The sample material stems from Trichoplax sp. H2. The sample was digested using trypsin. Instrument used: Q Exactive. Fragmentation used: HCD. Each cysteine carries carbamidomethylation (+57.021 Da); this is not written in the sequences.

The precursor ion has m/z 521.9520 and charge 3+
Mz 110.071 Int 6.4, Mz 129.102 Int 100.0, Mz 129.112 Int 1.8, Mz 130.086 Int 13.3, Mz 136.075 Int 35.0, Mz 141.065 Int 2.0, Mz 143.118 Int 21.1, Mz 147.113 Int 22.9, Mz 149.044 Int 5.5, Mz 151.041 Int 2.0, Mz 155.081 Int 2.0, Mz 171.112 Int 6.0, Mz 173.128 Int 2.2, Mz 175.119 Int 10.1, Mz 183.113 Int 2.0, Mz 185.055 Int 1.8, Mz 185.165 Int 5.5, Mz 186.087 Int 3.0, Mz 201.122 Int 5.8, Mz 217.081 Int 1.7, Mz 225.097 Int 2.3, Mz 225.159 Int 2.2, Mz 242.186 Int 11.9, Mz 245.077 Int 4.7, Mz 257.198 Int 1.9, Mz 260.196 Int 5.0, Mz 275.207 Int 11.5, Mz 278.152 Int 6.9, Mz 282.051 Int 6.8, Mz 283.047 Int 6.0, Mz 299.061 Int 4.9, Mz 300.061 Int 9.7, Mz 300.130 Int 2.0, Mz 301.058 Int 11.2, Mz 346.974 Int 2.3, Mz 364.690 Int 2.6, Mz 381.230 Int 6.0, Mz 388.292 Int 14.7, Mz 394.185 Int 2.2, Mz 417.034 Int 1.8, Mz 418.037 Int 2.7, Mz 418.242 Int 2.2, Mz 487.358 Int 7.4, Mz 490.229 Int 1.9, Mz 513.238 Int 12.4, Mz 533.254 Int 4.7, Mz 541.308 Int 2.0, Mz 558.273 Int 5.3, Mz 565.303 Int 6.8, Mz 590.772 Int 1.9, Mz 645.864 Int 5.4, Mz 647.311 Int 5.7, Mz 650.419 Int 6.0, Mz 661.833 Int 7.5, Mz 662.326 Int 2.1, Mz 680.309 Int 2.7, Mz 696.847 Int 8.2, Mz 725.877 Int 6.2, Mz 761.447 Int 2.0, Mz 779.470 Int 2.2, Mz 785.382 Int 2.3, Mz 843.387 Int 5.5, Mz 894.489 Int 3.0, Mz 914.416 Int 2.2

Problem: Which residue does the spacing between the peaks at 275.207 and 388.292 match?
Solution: The difference is 113.085, which corresponds to leucine or isoleucine (L/I), residue mass 113.084.

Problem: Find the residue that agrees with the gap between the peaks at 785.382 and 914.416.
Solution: Gap 129.034: glutamate (E), residue mass 129.043.

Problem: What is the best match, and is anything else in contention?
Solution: LKANNEDEYVIKK (confidence 99%)

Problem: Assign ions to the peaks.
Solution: 129.102 y1-H2O, 130.086 y1-NH3, 136.075 imm(Y), 147.113 y1, 225.159 b2-NH3, 242.186 b2, 257.198 y2-H2O, 275.207 y2, 300.130 int ANN, 381.230 y6-H2O++, 388.292 y3, 487.358 y4, 541.308 b5, 650.419 y5, 661.833 y11++, 725.877 y12++, 761.447 y6-H2O, 779.470 y6, 785.382 b7, 894.489 y7, 914.416 b8

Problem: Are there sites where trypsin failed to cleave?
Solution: 2 altogether: after K2 and K12.

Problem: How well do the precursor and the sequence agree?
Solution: Computed m/z 521.9508, giving +2.4 ppm error.

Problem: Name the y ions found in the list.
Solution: y1, y2, y3, y4, y5, y6, y7, y11 and y12.

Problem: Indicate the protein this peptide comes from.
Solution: Tubulin-specific chaperone A (TRIADDRAFT_54517, B3RS94, Trichoplax adhaerens), residues 42 to 54.